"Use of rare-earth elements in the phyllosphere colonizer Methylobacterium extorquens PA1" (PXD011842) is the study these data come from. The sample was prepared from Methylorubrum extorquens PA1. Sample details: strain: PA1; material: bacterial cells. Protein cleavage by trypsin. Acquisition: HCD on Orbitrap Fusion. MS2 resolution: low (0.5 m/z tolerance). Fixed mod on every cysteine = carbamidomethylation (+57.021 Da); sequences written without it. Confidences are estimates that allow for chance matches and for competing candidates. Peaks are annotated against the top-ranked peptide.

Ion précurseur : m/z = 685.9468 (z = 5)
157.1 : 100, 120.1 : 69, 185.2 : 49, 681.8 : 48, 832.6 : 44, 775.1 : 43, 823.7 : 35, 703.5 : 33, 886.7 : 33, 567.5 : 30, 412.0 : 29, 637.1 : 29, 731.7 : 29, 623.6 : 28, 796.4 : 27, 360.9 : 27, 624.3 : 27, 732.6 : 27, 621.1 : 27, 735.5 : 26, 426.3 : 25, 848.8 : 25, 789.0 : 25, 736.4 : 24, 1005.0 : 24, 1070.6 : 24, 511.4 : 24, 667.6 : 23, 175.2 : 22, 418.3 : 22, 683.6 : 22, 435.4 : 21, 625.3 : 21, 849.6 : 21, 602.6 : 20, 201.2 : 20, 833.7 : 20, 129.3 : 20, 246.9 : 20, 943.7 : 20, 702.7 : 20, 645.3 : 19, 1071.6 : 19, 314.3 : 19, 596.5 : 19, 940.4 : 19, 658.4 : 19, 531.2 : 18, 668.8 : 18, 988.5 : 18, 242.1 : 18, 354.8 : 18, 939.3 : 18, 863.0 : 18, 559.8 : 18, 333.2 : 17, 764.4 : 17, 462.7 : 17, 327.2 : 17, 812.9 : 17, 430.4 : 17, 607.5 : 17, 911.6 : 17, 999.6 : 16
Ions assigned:
| m/z | ion |
|---|---|
| 607.5 | y5 |
| 735.5 | y7 +GA |
| 848.8 | y8 +L |
| 567.5 | y11^2 +GDI |
| 667.6 | y13^2 +SL |
| 731.7 | y15^2 +GA |
| 832.6 | y17^2 +DS |
| 911.6 | y19^2 +SA |
| 940.4 | y20^2 +G |
| 185.2 | b2 +AL |
| 314.3 | b3 +E |
| 999.6 | b9 |
| 1070.6 | b10 +A |
| 637.1 | b12^2 +MA |
| 943.7 | y9-H2O |
| 823.7 | y17-H2O^2 |
| 157.1 | a2 |
| 120.1 | F immonium |
| 1071.6 | b10 iso1 |
First choice: ALEVAEEKEAMAQFGSADSGASLGDILGAAFNKK [99%]
Mass error: +4.5 ppm
Backbone bonds with an ion: 14 of 33
Protein's organism: Methylorubrum extorquens
Precursor neutral mass: 3424.698 Da
Residues the ladder does not order: A1-L2, V4-E9, M11-A12, Q13-F14, S16-A17, D18-S19, G20-A21, S22-L23, G24-I26, G28-A29, A30-K34